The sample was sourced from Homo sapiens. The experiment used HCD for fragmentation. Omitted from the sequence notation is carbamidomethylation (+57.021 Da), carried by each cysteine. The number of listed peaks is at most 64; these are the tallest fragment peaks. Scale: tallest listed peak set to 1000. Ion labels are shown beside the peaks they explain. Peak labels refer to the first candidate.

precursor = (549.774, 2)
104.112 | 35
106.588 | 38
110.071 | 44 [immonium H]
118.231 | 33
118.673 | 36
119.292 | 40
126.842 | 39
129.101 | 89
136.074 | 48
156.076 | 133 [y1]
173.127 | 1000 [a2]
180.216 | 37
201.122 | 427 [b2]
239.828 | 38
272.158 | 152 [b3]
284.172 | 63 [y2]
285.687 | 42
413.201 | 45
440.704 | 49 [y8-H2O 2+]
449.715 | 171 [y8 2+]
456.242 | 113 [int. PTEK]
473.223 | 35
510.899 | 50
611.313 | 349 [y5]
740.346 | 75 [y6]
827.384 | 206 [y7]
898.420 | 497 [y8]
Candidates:
- SIASEPTEKH	high
PTMs: none | Formula: C46H75N13O18 | Explained intensity: 84% | From protein: Integrin alpha-1 (ITGA1, P56199) | Organism: Homo sapiens | Residues whose order the peaks leave open: S1-I2, P6-E8